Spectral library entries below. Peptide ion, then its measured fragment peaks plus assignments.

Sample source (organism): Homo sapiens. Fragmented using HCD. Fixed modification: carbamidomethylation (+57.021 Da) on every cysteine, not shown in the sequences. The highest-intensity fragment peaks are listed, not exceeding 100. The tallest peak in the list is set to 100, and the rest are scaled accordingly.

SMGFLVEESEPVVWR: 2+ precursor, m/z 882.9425
101.072 11
102.056 13 immonium E
104.053 6 immonium M
110.072 19
120.081 75 immonium F
129.103 19
130.087 6
136.076 51
137.117 11
143.081 6
143.118 8
147.113 18
159.092 16 immonium W
169.098 5
169.135 6
173.128 7
175.120 25 y1
177.102 7 GF-CO internal
181.738 6
185.092 6
185.128 7
185.166 17 LV-CO internal
186.124 5
187.144 8
191.085 11 a2
199.181 8
201.123 29 VE-CO internal
205.098 6 GF internal
213.087 10
213.160 8 LV internal
215.139 26
217.135 6
219.080 11 b2
227.176 7
229.119 9 VE internal
233.165 6 FL-CO internal
257.078 7
258.146 7
261.159 9 FL internal
276.101 35 b3
318.181 8 GFL internal
349.233 25
350.432 6
356.145 11
360.140 6
361.199 22 y2
395.177 30 a4
405.160 8 b4-H2O
405.213 6
417.212 10
423.169 25 b4
449.230 7
460.261 7 y3
484.736 6
493.072 7
508.259 8 a5
518.243 8 b5-H2O
536.254 6 b5
563.282 6
608.783 23
635.323 11 b6
656.389 44 y5
674.854 6
676.339 6
678.356 6
682.352 7
684.337 5
736.374 6
772.340 6
787.398 6
854.430 6
871.469 7
872.438 28
873.462 9
874.456 10
877.410 7
893.440 6
911.458 6
913.510 6
948.468 6
956.469 7
958.475 6
962.443 6
1001.514 37 y8
1002.504 26
1022.458 10
1023.503 10
1024.021 9
1051.468 7
1109.503 7
1130.547 100 y9
1144.556 7
1152.565 10
1177.557 6
1193.541 8
1217.566 11
1229.619 64 y10
1342.686 22
1343.683 23
1596.734 6
Probability correct: 99%

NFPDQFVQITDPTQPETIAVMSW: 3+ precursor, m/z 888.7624
118.066 9
120.081 7 immonium F
130.066 5
132.081 5
144.081 4
146.061 23
159.092 13 immonium W
171.114 4 AV internal
181.098 5 PT-H2O internal
187.087 2 y1-H2O
188.071 97
191.085 4 MS-CO internal
199.109 5 PT internal
205.098 69 y1
213.088 3 PD internal
215.140 3 IT internal
217.100 3
219.081 10 MS internal
227.103 7 PE internal
228.135 3 VQ internal
230.114 2 TQ internal
234.125 18 a2
245.093 4 b2-NH3
246.124 9
262.119 7 b2
274.119 10 y2-H2O
292.130 100 y2
296.125 3
309.157 10 PTQ-H2O internal
310.140 18
312.155 2
318.151 2 VMS internal
327.168 19 PTQ internal
328.148 7
341.147 9 PDQ internal
389.187 4 AVMS internal
405.161 7 y3-H2O
423.172 21 y3
423.226 5
424.699 2
440.215 4
441.240 4
442.192 5 DPTQ internal
458.226 5 QITD internal
484.282 2
488.216 5 FPDQ internal
494.263 6
504.228 2 y4-H2O
512.274 13 PETIA internal
522.239 3 y4
525.231 2
543.241 4
553.264 3 PTQPE internal
587.286 8 PDQFV internal
593.267 2
593.334 4
602.256 5 b5
611.343 16 PETIAV internal
636.301 3
638.315 4
656.327 7
715.355 6
724.372 3
732.294 4 b6-NH3
742.383 6
749.319 9
766.373 2
767.388 5
784.387 6
811.405 5
814.334 2
820.417 4
828.426 5
829.421 7
830.411 4
831.372 9 b7-NH3
838.433 6
848.397 17 b7
919.491 3
929.475 3
937.502 7
953.462 3
959.427 7 b8-NH3
976.457 14 b8
1015.494 4 y9-H2O
1027.498 3
1033.506 16 y9
1044.504 6
1052.528 3
1054.511 4
1055.501 4
1068.544 2
1072.516 8 b9-NH3
1089.539 14 b9
1155.564 3
1173.565 3 b10-NH3
1190.584 6 b10
1305.618 12 b11
1631.771 6 b14
1633.759 2
Probability correct: 99%

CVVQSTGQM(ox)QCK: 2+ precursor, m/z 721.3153
101.071 4 immonium Q
102.055 2
126.054 1
129.102 5 y1-H2O
133.043 10 a1
135.550 1
141.103 3
145.049 1
147.112 2 y1
155.081 2
161.038 1
169.097 8
173.091 1
175.119 2
187.090 2
211.107 2
215.085 5
216.098 2 QS internal
226.119 2
228.134 8 VQ internal
232.111 100 a2
260.106 76 b2
297.155 1 VQS-H2O internal
307.142 8 y2
315.166 1 VQS internal
317.148 1
331.179 6 a3
359.174 20 b3
376.200 6
406.644 1
418.176 2 y3-NH3
435.200 2 y3
442.226 1
487.234 2 b4
518.241 5 y4-CH4SO
533.225 3 y9-H2O²⁺
566.794 2
567.296 6
574.254 2
582.234 8 y4
593.812 11
599.293 11
602.812 2
616.340 10
634.809 2
639.282 2
657.317 3
672.327 1
681.337 1
688.851 2
703.320 6 y6-CH4SO
710.305 2
712.312 2 precursor-H2O²⁺
712.815 3 precursor-H2O²⁺ 13C
767.316 11 y6
804.370 9
868.361 15 y7
891.399 18 y8-CH4SO
908.471 1
930.383 1
937.388 2 y8-H2O
938.371 2 y8-NH3
955.397 33 y8
965.869 2
991.412 1
1002.430 10
1019.450 7 y9-CH4SO
1065.436 4 y9-H2O
1066.431 14 y9-NH3
1083.457 16 y9
1118.525 17 y10-CH4SO
1182.519 22 y10
1197.587 1
Probability correct: 99%

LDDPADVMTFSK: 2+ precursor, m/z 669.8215
110.073 3
120.082 11 immonium F
129.103 14 y1-H2O
130.087 5 y1-NH3
136.077 14
141.104 9 PA-CO internal
147.114 9 y1
157.135 2
159.078 2
159.093 7
169.098 9 PA internal
175.120 4
183.114 16
183.150 6
185.094 14 DP-CO internal
186.125 11
201.125 31 a2
211.146 5
213.089 12 DP internal
214.120 21
216.136 2 y2-H2O
217.083 2
229.120 48 b2
233.130 2
234.147 18 y2
237.124 4
239.144 4
245.078 7
246.157 4
256.167 2
261.126 4
272.110 4
272.161 2
284.126 28 DPA internal
326.138 6 b3-H2O
344.148 39 b3
345.159 10
355.072 4
355.194 5
356.189 4
359.031 6
361.028 4
373.210 5
376.153 4
381.217 17 y3
383.196 10 PADV internal
395.196 2
399.153 13 DDPA internal
415.182 2
433.195 2
441.202 2 b4
456.204 4
470.227 2
482.265 27 y4
486.227 2
489.246 5 y9-H2O²⁺
496.994 2
498.252 65 y9²⁺
507.977 2
512.236 2 b5
514.241 4 PADVM internal
537.341 2
538.248 4
555.762 11 y10²⁺
566.766 4
597.272 4
605.305 7
613.311 34 y5
615.290 6 PADVMT internal
616.302 8
627.261 2 b6
629.268 5
689.831 4
702.348 5
712.378 34 y6
717.351 2
726.343 4 b7
730.321 4
744.346 5
754.355 4
762.357 2
809.386 4 y7-H2O
818.880 8
827.404 50 y7
839.388 2
860.388 2
875.410 11
880.428 2 y8-H2O
889.415 4
898.441 51 y8
908.423 2
923.953 4
970.456 6
977.490 6 y9-H2O
982.496 2
995.494 100 y9
1004.430 4
1110.523 37 y10
1132.529 6
1225.547 26 y11
Probability correct: 99%

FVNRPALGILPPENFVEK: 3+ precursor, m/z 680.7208
120.082 9 immonium F
129.103 4 y1-H2O
130.087 2 y1-NH3
143.119 2 LG-CO internal
147.114 4 y1
169.098 2 PA internal
171.113 2 LG internal
183.150 3 LP-CO internal
187.145 3
211.146 2 LP internal
219.151 4 a2
239.096 2
239.177 2
247.146 1 b2
255.020 3
258.146 1 y2-H2O
276.156 2 y2
284.010 2
284.199 6 LGI internal
313.027 4
324.157 2 PPE internal
341.147 1 PEN internal
428.248 11 b8²⁺
431.721 8 y7²⁺
438.202 2 PPEN internal
470.793 13
480.249 63 y8²⁺
484.791 8 b9²⁺
488.217 2 PENF internal
517.292 3 b4
522.294 1 y4
527.337 1
541.335 2 b10²⁺
545.818 4
557.277 4
585.271 6 PPENF internal
587.285 2 PENFV internal
609.348 1
636.335 3 y5
656.345 3
684.339 9 PPENFV internal
685.368 3
694.442 2
702.345 1
722.432 2
765.382 2 y6
798.472 4 b7
800.479 1
813.384 8
831.392 6
835.518 3
855.490 47 b8
862.437 27 y7
897.506 2 y16²⁺
940.580 19 a9
942.472 3 y8-NH3
959.490 100 y8
968.574 59 b9
1053.663 17 a10
1072.574 5 y9
1081.660 27 b10
Probability correct: 99%

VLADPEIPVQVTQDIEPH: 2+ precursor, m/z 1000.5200
138.054 3
147.076 3
147.112 5
156.076 5 y1
159.091 4
175.118 5
185.164 24 a2
197.128 5 PV internal
199.107 5 PE-CO internal
213.086 5 DP internal
213.158 25 b2
227.102 31 PE internal
235.119 5 y2-H2O
244.129 4
253.129 31 y2
276.782 3
284.196 4 b3
300.154 7 LAD internal
325.187 6 PVQ internal
340.186 35 PEI internal
342.129 18 DPE internal
399.223 8 b4
439.256 8 EIPV internal
495.220 5
526.252 5
554.282 4
573.546 4
625.317 23 b6
738.402 26 b7
768.384 7
781.404 4
801.408 15 y14²⁺
839.381 7 y7
840.395 4
881.466 7
907.415 5
928.866 5
957.485 16
1010.511 22
1011.493 4
1066.506 7 y9
1107.575 5
1221.958 6
1262.633 100 y11
1375.736 6 y12
1537.713 7
1601.798 18 y14
Probability correct: 99%